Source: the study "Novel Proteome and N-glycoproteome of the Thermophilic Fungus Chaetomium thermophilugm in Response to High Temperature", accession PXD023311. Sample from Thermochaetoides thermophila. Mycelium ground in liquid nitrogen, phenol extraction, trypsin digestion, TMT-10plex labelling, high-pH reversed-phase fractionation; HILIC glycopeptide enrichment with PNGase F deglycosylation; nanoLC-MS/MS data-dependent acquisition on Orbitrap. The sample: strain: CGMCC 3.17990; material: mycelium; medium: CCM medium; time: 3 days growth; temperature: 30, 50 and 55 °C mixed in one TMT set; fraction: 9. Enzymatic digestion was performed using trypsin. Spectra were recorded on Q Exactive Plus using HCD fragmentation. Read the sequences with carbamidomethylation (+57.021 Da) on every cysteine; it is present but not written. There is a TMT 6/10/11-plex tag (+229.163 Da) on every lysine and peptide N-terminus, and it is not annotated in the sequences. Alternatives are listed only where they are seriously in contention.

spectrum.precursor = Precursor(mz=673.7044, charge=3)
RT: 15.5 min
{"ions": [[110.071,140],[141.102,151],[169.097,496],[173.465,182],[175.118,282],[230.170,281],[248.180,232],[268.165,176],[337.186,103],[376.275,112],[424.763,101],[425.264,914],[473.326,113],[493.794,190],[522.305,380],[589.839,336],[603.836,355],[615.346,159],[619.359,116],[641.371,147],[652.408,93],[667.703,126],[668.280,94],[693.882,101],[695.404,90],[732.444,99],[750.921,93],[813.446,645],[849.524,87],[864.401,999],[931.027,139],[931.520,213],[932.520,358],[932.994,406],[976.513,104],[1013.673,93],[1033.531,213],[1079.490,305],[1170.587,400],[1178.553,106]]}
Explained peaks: 175.118 -> y1 +R | 615.346 -> y5 | 813.446 -> y7 +PT | 976.513 -> y8 +Y | 1033.531 -> y9 +G | 1170.587 -> y10 +H | 849.524 -> b3 +KFD | 425.264 -> b3(2+) | 493.794 -> b4(2+) +H | 522.305 -> b5(2+) +G | 603.836 -> b6(2+) +Y | 693.882 -> b8-H2O(2+) | 667.703 -> parent-H2O(3+) | 110.071 -> imm H | 230.170 -> whole tag
Match: KFDHGYPTPTLER (99%)
Formula: C87[13C]8H145N21[15N]2O25 | Precursor error: -3.8 ppm | Explained intensity: 45% | Cleavages seen: 6 of 12 | Organism: Chaetomium thermophilum